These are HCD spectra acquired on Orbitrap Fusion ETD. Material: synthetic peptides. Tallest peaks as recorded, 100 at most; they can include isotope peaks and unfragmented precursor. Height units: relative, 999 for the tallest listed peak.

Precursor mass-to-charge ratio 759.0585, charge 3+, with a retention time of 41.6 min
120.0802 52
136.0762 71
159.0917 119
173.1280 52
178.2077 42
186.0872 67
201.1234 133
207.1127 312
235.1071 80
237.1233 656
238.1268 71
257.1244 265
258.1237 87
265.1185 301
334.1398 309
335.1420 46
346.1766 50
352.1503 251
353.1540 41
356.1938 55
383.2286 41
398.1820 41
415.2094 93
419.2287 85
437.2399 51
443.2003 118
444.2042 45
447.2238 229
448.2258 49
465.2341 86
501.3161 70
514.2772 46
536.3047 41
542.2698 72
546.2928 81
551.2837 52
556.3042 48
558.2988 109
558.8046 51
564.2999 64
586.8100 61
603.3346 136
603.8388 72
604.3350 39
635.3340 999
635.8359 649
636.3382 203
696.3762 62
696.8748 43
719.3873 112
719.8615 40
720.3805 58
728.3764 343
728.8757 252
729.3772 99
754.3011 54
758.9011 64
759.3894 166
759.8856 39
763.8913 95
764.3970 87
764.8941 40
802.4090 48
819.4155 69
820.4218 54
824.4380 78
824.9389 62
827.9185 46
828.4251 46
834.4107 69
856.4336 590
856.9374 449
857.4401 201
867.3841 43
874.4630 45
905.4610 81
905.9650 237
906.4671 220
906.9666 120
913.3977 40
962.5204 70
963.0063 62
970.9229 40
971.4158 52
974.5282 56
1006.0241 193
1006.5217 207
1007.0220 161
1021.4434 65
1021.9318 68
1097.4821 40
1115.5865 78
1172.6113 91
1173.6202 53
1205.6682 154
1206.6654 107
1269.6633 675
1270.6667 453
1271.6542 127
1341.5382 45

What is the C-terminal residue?
K, lysine.

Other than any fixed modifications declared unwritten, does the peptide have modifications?
Yes; oxidation on M16.

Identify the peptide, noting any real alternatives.
TYSLVGQAWPGPLADM(ox)APTRK
Estimated confidence: 99%

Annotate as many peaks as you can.
  136.08 imm(Y)
  159.09 imm(W)
  173.13 int SL-CO
  186.09 int GQ
  201.12 int SL
  237.12 a2
  238.13 a2 M+1
  257.12 int GQA
  258.12 int AW
  265.12 b2
  334.14 b3-H2O
  335.14 b3-H2O M+1
  352.15 b3
  353.15 b3 M+1
  356.19 int VGQA
  437.24 a4
  443.20 int GQAW
  447.22 b4-H2O
  448.23 b4-H2O M+1
  465.23 b4
  501.32 y4
  536.30 a5
  546.29 b5-H2O
  551.28 int PGPLAD
  558.30 y10²⁺
  558.80 y10²⁺ M+1
  564.30 b5
  586.81 y11²⁺
  603.33 y12-CH4SO²⁺
  603.84 y12-CH4SO²⁺ M+1
  604.34 y12-CH4SO²⁺ M+2
  635.33 y12²⁺
  635.84 y12²⁺ M+1
  636.34 y12²⁺ M+2
  696.38 y13-CH4SO²⁺
  696.87 y13-CH4SO²⁺ M+1
  719.39 y6
  719.86 y13-NH3²⁺
  720.38 y6 M+1
  728.38 y13²⁺
  728.88 y13²⁺ M+1
  729.38 y13²⁺ M+2
  763.89 y14²⁺
  764.40 y14²⁺ M+1
  764.89 y14²⁺ M+2
  802.41 b8-H2O
  819.42 y15-NH3²⁺
  824.44 y16-CH4SO²⁺
  824.94 y16-CH4SO²⁺ M+1
  827.92 y15²⁺
  828.43 y15²⁺ M+1
  834.41 y7
  856.43 y16²⁺
  856.94 y16²⁺ M+1
  857.44 y16²⁺ M+2
  905.46 y8
  905.97 y17²⁺
  906.47 y17²⁺ M+1
  906.97 y17²⁺ M+2
  962.52 y18²⁺
  963.01 y18²⁺ M+1
  1006.02 y19²⁺
  1006.52 y19²⁺ M+1
  1007.02 y19²⁺ M+2
  1115.59 y10
  1172.61 y11
  1173.62 y11 M+1
  1205.67 y12-CH4SO
  1206.67 y12-CH4SO M+1
  1269.66 y12
  1270.67 y12 M+1
  1271.65 y12 M+2
Apparently also in the isolation window: SFTDLEELDETELYM(ox)C(cam)HK (3+), giving b2 235.11, y3 444.20, y5 754.30, y6 867.38, y8 1097.48, y10 1341.54